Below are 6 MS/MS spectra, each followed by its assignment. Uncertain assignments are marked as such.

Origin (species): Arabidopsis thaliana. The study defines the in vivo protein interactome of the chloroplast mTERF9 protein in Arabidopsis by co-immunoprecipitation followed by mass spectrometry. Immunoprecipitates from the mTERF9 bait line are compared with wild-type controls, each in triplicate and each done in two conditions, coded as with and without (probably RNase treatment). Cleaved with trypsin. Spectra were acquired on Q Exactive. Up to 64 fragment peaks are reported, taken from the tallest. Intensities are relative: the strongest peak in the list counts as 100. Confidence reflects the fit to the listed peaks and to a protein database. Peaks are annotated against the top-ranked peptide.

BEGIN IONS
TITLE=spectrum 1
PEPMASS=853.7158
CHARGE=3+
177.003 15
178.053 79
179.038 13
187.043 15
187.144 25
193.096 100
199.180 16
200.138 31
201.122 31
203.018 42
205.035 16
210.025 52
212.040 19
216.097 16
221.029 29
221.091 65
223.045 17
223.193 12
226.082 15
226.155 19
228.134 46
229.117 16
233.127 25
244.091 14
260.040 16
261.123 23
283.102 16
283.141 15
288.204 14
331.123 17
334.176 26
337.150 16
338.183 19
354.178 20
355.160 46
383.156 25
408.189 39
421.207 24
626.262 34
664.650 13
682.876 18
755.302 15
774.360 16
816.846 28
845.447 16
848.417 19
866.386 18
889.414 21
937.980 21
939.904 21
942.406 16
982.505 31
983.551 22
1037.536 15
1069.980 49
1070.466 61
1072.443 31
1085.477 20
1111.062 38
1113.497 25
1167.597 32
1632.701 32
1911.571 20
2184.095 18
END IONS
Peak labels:
193.096  a2
221.091  b2
334.176  b3
408.189  int. PYF
421.207  b4
626.262  y5
755.302  y6
816.846  y14^2
866.386  y15^2
939.904  y16^2
1069.980  y18^2
1072.443  y9
1113.497  y19^2
1632.701  y14
Match: GYISPYFVTDSEKMSVEFDNCK (90%)

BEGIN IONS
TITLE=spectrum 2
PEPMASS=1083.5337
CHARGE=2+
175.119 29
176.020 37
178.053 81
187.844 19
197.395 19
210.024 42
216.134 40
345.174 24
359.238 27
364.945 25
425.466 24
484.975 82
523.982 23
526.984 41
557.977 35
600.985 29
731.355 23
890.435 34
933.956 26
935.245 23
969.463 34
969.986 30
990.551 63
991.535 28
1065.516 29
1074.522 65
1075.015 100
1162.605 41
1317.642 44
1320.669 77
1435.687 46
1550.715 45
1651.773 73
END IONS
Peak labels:
175.119  y1
216.134  int. SK
345.174  int. KTN(deam)
359.238  y3
731.355  b7
890.435  y18^2
933.956  y19^2
969.463  y20^2
990.551  y10
1074.522  precursor-H2O^2
1075.015  precursor-NH3^2
1162.605  y12
1320.669  y14
1435.687  y15
1550.715  y16
1651.773  y17
Match: EVASKTN(deam)DSAGDGTTTASILAR (99%)

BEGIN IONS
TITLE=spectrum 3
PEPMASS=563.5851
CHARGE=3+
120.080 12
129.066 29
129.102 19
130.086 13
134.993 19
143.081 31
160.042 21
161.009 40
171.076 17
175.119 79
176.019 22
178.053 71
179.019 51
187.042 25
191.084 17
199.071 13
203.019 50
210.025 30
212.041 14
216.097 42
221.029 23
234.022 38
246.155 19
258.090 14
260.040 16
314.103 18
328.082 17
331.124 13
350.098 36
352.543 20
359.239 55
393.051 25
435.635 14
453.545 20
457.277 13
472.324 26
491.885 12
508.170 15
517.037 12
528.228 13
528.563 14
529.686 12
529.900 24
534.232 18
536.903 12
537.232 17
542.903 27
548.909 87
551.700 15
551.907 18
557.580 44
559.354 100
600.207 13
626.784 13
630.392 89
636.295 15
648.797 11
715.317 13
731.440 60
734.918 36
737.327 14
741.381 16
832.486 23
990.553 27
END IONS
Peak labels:
175.119  y1
199.071  b2-NH3
216.097  b2
246.155  y2
331.124  b3
359.239  y3
453.545  y14^3
472.324  y4
491.885  y15^3
529.900  y16^3
557.580  precursor-H2O^3
559.354  y5
630.392  y6
636.295  y13^2
731.440  y7
737.327  y15^2
832.486  y8
990.553  y10
Match: TNDSAGDGTTTASILAR + a calcium ion in place of two protons (+37.947 Da) (site open) (90%)

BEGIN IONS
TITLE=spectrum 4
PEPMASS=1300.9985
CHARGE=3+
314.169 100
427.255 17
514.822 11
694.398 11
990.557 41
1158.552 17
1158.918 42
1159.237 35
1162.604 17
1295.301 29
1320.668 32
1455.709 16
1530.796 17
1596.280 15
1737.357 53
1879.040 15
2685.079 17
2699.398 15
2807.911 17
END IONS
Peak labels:
314.169  b3
427.255  b4
990.557  y10
1162.604  y12
1320.668  y14
1455.709  b29^2
1530.796  y31^2
1596.280  y32^2
1737.357  y35^2
Match: AIELPNAMENAGAALIREVASKTNDSAGDGTTTASILAR with an M+1 precursor (60%)

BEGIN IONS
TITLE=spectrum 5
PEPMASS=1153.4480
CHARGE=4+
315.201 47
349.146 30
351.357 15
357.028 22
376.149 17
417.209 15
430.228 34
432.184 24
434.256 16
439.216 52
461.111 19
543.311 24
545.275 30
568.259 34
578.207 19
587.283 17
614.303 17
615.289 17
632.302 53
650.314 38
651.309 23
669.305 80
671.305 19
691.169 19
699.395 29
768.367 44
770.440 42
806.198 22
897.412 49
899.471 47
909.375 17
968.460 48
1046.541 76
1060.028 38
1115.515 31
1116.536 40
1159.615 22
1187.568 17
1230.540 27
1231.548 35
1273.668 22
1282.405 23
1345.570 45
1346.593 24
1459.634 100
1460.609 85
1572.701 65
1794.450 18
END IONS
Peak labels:
349.146  b3
376.149  int. PYD
430.228  int. QTLS
432.184  b4-H2O
439.216  y3
461.111  int. DDDD
545.275  b5-H2O
568.259  y4
578.207  int. PYDSD
632.302  b6-H2O
650.314  b6
669.305  y5
768.367  y6
897.412  y7
968.460  y8
1115.515  y9
1230.540  y10
1231.548  y10 13C
1345.570  y11
1459.634  y12
1572.701  y13
Match: YGQTLSPYDSDEDDDDDDDDDDDDWLLNDDFAEVTEYEK with an M+3 precursor (90%)

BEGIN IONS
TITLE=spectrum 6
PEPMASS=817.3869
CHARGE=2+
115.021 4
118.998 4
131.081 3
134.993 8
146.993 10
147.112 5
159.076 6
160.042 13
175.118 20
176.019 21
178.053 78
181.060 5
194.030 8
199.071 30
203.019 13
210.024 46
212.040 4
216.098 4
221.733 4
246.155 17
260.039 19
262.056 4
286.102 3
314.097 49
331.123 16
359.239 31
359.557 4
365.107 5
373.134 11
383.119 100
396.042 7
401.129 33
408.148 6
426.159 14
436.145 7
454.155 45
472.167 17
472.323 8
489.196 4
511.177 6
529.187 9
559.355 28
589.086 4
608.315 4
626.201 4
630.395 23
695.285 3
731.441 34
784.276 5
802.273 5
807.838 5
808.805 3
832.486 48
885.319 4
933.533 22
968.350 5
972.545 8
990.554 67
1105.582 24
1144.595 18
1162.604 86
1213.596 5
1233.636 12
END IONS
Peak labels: no ion series assigned
Match: no reliable match